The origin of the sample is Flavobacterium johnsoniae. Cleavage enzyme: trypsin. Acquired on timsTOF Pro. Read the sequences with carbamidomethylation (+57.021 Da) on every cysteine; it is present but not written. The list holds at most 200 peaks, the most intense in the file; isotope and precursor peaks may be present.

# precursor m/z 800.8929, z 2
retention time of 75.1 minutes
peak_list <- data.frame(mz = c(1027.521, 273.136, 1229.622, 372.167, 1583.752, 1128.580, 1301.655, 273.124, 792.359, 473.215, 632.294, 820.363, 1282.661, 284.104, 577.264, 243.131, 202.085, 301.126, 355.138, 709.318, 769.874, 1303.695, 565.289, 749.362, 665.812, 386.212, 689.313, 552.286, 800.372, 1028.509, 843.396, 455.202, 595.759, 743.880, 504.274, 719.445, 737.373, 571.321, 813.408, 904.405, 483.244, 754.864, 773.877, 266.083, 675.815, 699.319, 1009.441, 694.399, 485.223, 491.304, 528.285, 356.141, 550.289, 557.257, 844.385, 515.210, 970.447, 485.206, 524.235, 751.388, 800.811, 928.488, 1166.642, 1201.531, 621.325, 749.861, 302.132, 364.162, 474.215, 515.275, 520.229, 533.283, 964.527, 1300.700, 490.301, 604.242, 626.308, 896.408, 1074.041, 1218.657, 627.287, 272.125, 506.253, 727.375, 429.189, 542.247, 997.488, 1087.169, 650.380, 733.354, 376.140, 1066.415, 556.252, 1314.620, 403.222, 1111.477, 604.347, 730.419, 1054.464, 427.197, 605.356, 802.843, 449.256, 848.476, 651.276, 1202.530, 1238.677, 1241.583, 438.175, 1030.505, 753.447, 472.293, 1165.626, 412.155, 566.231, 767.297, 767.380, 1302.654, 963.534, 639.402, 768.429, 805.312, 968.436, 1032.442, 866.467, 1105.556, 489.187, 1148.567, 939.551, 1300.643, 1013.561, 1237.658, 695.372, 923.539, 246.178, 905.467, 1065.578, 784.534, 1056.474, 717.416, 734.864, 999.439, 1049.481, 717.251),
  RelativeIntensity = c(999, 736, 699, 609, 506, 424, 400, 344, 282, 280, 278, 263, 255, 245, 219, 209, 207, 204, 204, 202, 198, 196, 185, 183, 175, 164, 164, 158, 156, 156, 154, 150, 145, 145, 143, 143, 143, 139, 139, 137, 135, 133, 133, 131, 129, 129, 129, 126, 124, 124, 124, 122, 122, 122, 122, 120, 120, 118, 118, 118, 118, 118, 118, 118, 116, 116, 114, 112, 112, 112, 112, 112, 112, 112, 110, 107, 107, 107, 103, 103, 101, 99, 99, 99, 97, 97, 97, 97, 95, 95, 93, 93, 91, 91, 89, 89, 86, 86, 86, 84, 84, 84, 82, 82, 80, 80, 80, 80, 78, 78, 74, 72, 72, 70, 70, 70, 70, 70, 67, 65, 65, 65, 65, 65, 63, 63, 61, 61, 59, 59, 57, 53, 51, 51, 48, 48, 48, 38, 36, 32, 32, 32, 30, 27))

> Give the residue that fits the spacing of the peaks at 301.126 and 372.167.
The gap amounts to 71.041; the matching residue is alanine (A) at residue mass 71.037.

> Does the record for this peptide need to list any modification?
Yes. To be listed: oxidation on M7.

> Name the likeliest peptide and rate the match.
NWATTYM[+15.9949]INPFVK (near certain)

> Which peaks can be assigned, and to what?
1027.521 y8 | 273.136 a2 | 1229.622 y10 | 372.167 b3 | 1128.580 y9 | 473.215 b4 | 820.363 b7-CH4SO | 1282.661 y11-H2O | 284.104 b2-NH3 | 301.126 b2 | 355.138 b3-NH3 | 455.202 b4-H2O | 743.880 y12++ | 474.215 b4 M+1 | 490.301 y4 | 556.252 b5-H2O | 1111.477 b9 | 604.347 y5 | 472.293 y4-H2O | 1165.626 y10-CH4SO | 412.155 TYM[+15.9949] internal | 963.534 y8-CH4SO | 1300.643 y11 | 246.178 y2 | 717.416 y6 | 734.864 y12-H2O++

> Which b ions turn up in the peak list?
b2, b3, b4 and b9.

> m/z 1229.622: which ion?
The ion observed at m/z 1229.622 is y10. It represents the last 10 residues (TTYMINPFVK), charge 1+.

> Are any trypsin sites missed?
No site was missed.